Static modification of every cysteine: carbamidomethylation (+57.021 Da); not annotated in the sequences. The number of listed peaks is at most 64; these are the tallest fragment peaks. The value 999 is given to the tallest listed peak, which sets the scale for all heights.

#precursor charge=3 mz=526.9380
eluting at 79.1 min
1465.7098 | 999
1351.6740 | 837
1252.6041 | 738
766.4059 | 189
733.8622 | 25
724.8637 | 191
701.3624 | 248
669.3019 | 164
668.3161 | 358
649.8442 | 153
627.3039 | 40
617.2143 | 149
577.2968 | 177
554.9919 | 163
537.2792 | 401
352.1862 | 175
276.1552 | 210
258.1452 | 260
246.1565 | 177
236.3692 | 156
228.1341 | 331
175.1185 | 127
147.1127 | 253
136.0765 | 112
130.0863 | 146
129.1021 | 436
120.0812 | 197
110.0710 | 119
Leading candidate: INVFDRSM[+15.9949]GPAVEK, fairly confident, 90%
Molecular formula: C68H111N19O22S | Error: +3.2 ppm | Share of listed intensity explained: 59% | Bonds covered: 5 of 13 | Neutral mass: 1577.792 Da | Order not fixed by the main ion series: F4-V12
Peak annotations: y1+ at 147.1127, y2+ at 276.1552, y11+ at 1252.6041, y12+ at 1351.6740, y13+ at 1465.7098, b2+ at 228.1341, y1-H2O+ at 129.1021, y1-NH3+ at 130.0863, y2-H2O+ at 258.1452, Imm-F at 120.0812

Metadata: Biological source: Salmonella enterica subsp. enterica serovar Typhimurium str. 14028S. Experimental condition: strain: 14028s (NCTC 12023); genotype: wild type; material: whole cell lysate; treatment: growth temperature 20 °C; medium: LB medium. For digestion, trypsin was used. These spectra were measured on Q Exactive.